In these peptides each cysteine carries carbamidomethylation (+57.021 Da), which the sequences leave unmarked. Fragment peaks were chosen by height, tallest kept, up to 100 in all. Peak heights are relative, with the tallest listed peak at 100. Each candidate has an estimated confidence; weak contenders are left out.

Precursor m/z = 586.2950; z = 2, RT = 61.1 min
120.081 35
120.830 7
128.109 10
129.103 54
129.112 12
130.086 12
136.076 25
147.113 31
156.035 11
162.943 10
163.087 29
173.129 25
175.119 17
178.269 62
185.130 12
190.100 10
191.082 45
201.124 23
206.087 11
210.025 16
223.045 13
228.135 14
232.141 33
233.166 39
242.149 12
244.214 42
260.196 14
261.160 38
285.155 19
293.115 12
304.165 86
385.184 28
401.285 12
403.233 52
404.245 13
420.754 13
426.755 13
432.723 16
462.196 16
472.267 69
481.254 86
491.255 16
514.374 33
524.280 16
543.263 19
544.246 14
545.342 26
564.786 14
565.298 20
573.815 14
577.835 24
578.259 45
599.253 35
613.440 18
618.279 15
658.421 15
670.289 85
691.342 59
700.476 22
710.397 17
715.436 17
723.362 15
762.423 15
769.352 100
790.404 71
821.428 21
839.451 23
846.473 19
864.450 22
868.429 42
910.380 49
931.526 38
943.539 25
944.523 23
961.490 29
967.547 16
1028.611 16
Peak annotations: 120.081: F immonium, 129.112: R immonium, 163.087: a1, 175.119: y1, 191.082: b1, 232.141: y2, 304.165: b2, 385.184: y7++, 403.233: b3, 462.196: y4, 491.255: y9++, 599.253: y5, 670.289: y6, 710.397: b6, 769.352: y7, 868.429: y8
Rank 1: (carb)-FLVVAHDDGR [0.85] / none of these [0.15]
PTMs: carbamylation on the N-terminus
Precursor mass error: -2.3 ppm
Share of listed intensity explained: 30%
Source protein: Fascin (Fscn1, Q61553)
Residues: 91-100
Neutral mass: 1170.575 Da

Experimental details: Material from Mus musculus was analysed. Conditions of this sample: material: brain; time: adult; extract: 80S ribosome (monosome) proteins. The enzyme used for digestion was trypsin. Which instrument and fragmentation? Orbitrap Fusion Lumos and HCD.